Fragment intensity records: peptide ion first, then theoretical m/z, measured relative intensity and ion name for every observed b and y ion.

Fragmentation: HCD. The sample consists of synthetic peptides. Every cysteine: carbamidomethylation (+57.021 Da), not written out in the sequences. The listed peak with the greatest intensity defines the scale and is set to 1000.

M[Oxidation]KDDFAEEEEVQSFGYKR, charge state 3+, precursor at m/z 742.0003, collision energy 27
{175.1190, 182} = y1
{276.1376, 273} = b2
{379.2032, 182} = y6(2+)
{391.1646, 91} = b3
{443.2325, 182} = y7(2+)
{491.6948, 182} = b8(2+)
{492.7667, 273} = y8(2+)
{506.1915, 91} = b4
{523.2987, 364} = y4
{556.2161, 273} = b9(2+)
{557.2880, 91} = y9(2+)
{620.7374, 455} = b10(2+)
{653.2599, 91} = b5
{670.3671, 364} = y5
{686.3306, 182} = y11(2+)
{724.2971, 273} = b6
{750.8519, 182} = y12(2+)
{757.3992, 1000} = y6
{786.3704, 273} = y13(2+)
{853.3397, 273} = b7
{859.9047, 182} = y14(2+)
{885.4577, 909} = y7
{917.4182, 273} = y15(2+)
{974.9316, 727} = y16(2+)
{982.3823, 182} = b8
{984.5261, 273} = y8
{1038.9791, 91} = y17(2+)
{1111.4248, 182} = b9
{1113.5687, 182} = y9
{1240.4674, 273} = b10

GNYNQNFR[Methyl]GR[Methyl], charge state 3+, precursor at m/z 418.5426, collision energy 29
{172.0717, 180} = b2
{189.1346, 80} = y1
{208.6400, 30} = y3(2+)
{246.1561, 60} = y2
{282.1743, 110} = y4(2+)
{339.1957, 150} = y5(2+)
{403.2250, 500} = y6(2+)
{460.2465, 880} = y7(2+)
{541.7781, 1000} = y8(2+)

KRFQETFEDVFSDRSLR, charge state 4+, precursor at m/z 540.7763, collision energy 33
{175.1190, 160} = y1
{216.6395, 20} = b3(2+)
{266.1717, 180} = y4(2+)
{280.6688, 20} = b4(2+)
{285.2033, 20} = b2
{288.2030, 20} = y2
{345.1901, 70} = b5(2+)
{367.2012, 80} = y6(2+)
{375.2350, 40} = y3
{395.7140, 130} = b6(2+)
{432.2718, 10} = b3
{440.7354, 300} = y7(2+)
{457.5615, 40} = y11(3+)
{469.2481, 50} = b7(2+)
{490.2696, 630} = y8(2+)
{531.3362, 50} = y4
{533.7695, 30} = b8(2+)
{547.7831, 740} = y9(2+)
{560.3303, 70} = b4
{591.2829, 100} = b9(2+)
{612.3044, 1000} = y10(2+)
{640.8171, 20} = b10(2+)
{678.0009, 80} = y16(3+)
{685.8386, 770} = y11(2+)
{689.3729, 90} = b5
{714.3513, 20} = b11(2+)
{736.3624, 280} = y12(2+)
{790.4206, 60} = b6
{800.8837, 60} = y13(2+)
{937.4890, 20} = b7

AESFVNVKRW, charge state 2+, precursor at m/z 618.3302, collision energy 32
{201.0870, 540} = b2
{205.0972, 110} = y1
{288.1190, 300} = b3
{351.7059, 50} = y5(2+)
{361.1983, 200} = y2
{401.2401, 180} = y6(2+)
{435.1874, 60} = b4
{474.7743, 190} = y7(2+)
{489.2932, 250} = y3
{516.2853, 50} = b9(2+)
{518.2903, 560} = y8(2+)
{534.2559, 20} = b5
{582.8116, 130} = y9(2+)
{588.3616, 220} = y4
{648.2988, 20} = b6
{702.4045, 1000} = y5
{747.3672, 20} = b7
{801.4730, 750} = y6
{948.5414, 300} = y7
{1035.5735, 790} = y8
{1164.6160, 30} = y9

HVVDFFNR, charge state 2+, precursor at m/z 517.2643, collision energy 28
{175.1190, 30} = y1
{226.1186, 30} = b4(2+)
{237.1346, 470} = b2
{336.2030, 30} = b3
{436.2303, 20} = y3
{451.2299, 50} = b4
{583.2987, 200} = y4
{598.2984, 20} = b5
{698.3256, 160} = y5
{745.3668, 20} = b6
{797.3940, 1000} = y6
{896.4625, 350} = y7

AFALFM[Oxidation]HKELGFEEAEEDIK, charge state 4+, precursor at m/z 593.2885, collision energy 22
{147.1128, 118} = y1
{219.1128, 365} = b2
{260.1969, 271} = y2
{290.1499, 153} = b3
{317.1581, 71} = y5(2+)
{352.6767, 224} = y6(2+)
{375.2238, 129} = y3
{403.2340, 47} = b4
{421.2181, 47} = b11(3+)
{470.2409, 59} = b12(3+)
{504.2664, 400} = y4
{512.9191, 71} = y13(3+)
{513.2551, 306} = b13(3+)
{556.2693, 400} = b14(3+)
{579.9484, 59} = b15(3+)
{631.3235, 82} = b11(2+)
{633.3090, 835} = y5
{656.6400, 47} = y16(3+)
{694.3347, 47} = y17(3+)
{704.3461, 753} = y6
{704.8577, 306} = b12(2+)
{718.0137, 588} = y18(3+)
{768.8751, 71} = y13(2+)
{769.3790, 882} = b13(2+)
{833.3887, 329} = y7
{833.9003, 1000} = b14(2+)
{834.3967, 929} = b7
{869.4189, 212} = b15(2+)

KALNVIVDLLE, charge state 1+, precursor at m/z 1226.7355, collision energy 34
{200.1394, 30} = b2
{261.1445, 20} = y2
{313.2234, 160} = b3
{427.2664, 160} = b4
{526.3348, 910} = b5
{639.4188, 1000} = b6
{738.4872, 660} = b7
{853.5142, 790} = b8
{966.5983, 680} = b9
{1079.6823, 380} = b10

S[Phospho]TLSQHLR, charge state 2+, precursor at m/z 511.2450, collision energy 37
{175.1190, 290} = y1
{269.0533, 20} = b2
{277.1639, 20} = y4(2+)
{288.2030, 180} = y2
{320.6799, 70} = y5(2+)
{377.2219, 70} = y6(2+)
{425.2619, 220} = y3
{427.7458, 20} = y7(2+)
{553.3205, 200} = y4
{640.3525, 1000} = y5
{753.4366, 220} = y6
{854.4843, 40} = y7

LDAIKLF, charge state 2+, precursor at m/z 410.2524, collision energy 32
{166.0863, 270} = y1
{229.1183, 800} = b2
{279.1703, 140} = y2
{300.1554, 600} = b3
{407.2653, 1000} = y3
{413.2395, 40} = b4
{520.3494, 170} = y4
{541.3344, 760} = b5
{591.3865, 260} = y5
{654.4185, 30} = b6
{706.4134, 390} = y6

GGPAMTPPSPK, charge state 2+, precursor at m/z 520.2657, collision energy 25
{147.1128, 20} = y1
{212.1030, 190} = b3
{244.1656, 100} = y2
{283.1401, 250} = b4
{331.1976, 20} = y3
{414.1806, 220} = b5
{428.2504, 30} = y4
{463.2442, 1000} = y9(2+)
{491.7549, 30} = y10(2+)
{515.2283, 150} = b6
{525.3031, 640} = y5
{626.3508, 720} = y6
{757.3913, 570} = y7
{796.3658, 50} = b9
{828.4284, 180} = y8
{925.4811, 20} = y9

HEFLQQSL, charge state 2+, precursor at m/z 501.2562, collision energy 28
{110.0706, 150} = imm H
{132.1019, 560} = y1
{219.1339, 590} = y2
{264.1343, 40} = b4(2+)
{267.1088, 250} = b2
{328.1635, 320} = b5(2+)
{347.1925, 100} = y3
{392.1928, 90} = b6(2+)
{414.1772, 380} = b3
{527.2612, 890} = b4
{655.3198, 1000} = b5
{783.3784, 550} = b6
{870.4105, 160} = b7

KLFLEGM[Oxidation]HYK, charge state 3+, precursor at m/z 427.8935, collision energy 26
{147.1128, 239} = y1
{224.1212, 68} = y3(2+)
{242.1863, 114} = b2
{297.6389, 68} = y4(2+)
{310.1761, 409} = y2
{326.1496, 443} = y5(2+)
{389.2547, 296} = b3
{390.6709, 136} = y6(2+)
{447.2129, 466} = y7(2+)
{486.7522, 91} = b8(2+)
{502.3388, 443} = b4
{520.7471, 1000} = y8(2+)
{568.2839, 102} = b9(2+)
{577.2892, 830} = y9(2+)
{594.2704, 125} = y4
{631.3813, 57} = b5
{651.2919, 819} = y5
{688.4028, 91} = b6
{780.3345, 932} = y6
{835.4382, 57} = b7
{893.4186, 579} = y7
{1040.4869, 125} = y8

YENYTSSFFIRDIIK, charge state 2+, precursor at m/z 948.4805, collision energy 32
{147.1128, 480} = y1
{260.1969, 390} = y2
{293.1132, 1000} = b2
{373.2809, 140} = y3
{407.1561, 930} = b3
{488.3079, 70} = y4
{570.2195, 140} = b4
{613.3506, 40} = y10(2+)
{644.4090, 280} = y5
{663.8745, 100} = y11(2+)
{671.2672, 80} = b5
{745.4061, 130} = y12(2+)
{757.4930, 170} = y6
{758.2991, 30} = b6
{762.3437, 100} = b12(2+)
{802.4276, 300} = y13(2+)
{866.9489, 140} = y14(2+)
{904.5615, 360} = y7
{1051.6299, 310} = y8
{1138.6619, 430} = y9
{1225.6940, 910} = y10
{1326.7416, 940} = y11
{1408.6532, 30} = b11
{1489.8049, 260} = y12
{1523.6802, 270} = b12
{1603.8479, 220} = y13
{1636.7642, 150} = b13
{1732.8905, 20} = y14
{1749.8483, 80} = b14